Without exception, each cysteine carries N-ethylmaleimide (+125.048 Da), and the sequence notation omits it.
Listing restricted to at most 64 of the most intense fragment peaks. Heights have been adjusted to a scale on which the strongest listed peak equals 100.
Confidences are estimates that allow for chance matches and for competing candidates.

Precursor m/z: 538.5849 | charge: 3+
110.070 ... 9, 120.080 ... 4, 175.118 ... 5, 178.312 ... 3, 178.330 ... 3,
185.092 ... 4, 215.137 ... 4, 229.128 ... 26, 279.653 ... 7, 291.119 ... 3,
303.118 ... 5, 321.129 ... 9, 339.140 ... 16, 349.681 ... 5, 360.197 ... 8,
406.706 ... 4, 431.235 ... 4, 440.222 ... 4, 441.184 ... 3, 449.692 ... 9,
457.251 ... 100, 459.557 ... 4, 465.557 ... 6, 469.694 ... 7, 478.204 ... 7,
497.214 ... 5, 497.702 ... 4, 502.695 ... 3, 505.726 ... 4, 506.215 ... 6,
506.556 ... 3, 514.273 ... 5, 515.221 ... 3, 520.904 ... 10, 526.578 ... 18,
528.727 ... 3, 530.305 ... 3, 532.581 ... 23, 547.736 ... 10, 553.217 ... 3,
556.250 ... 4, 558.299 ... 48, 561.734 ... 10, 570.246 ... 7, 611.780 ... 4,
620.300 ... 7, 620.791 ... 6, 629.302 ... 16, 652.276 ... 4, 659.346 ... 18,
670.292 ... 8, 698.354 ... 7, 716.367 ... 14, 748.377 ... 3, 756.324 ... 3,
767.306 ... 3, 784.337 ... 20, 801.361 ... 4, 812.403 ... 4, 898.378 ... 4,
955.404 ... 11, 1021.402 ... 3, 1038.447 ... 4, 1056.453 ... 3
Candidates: {"NSHPSFNNGTTPANR": "99%"}
Modified residues: none
Molecular formula: C66H100N24O24
Monoisotopic mass: 1612.7342 Da
Error: -0.8 ppm
Explained intensity: 73%
Bond coverage: 9 of 14
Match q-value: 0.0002
Neutral mass: 1612.733 Da
Order not shown by the fragments: N1-H3, P4-F6, A13-N14
Peak assignments: 175.12: y1, 360.20: y3, 457.25: y4, 229.13: y4^2, 558.30: y5, 279.65: y5^2, 659.35: y6, 716.37: y7, 339.14: b3, 670.29: b6, 784.34: b7, 898.38: b8, 449.69: b8^2, 955.40: b9, 478.20: b9^2, 1056.45: b10, 528.73: b10^2, 440.22: y4-NH3, 698.35: y7-H2O, 349.68: y7-H2O^2, 812.40: y8-H2O, 406.71: y8-H2O^2, 629.30: y12-H2O^2, 321.13: b3-H2O, 652.28: b6-H2O, 767.31: b7-NH3, 441.18: b8-NH3^2, 469.69: b9-NH3^2, 570.25: b11-H2O^2, 532.58: parent-H2O^3, 185.09: internal PS, 110.07: immonium H, 120.08: immonium F

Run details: The study covers Yarrowia lipolytica and Rhodotorula toruloides. Experimental condition: strain: IFO0880; material: cells; method: label-free data-dependent acquisition, Orbitrap Fusion Lumos. The proteins were cleaved with trypsin. Acquired with HCD fragmentation.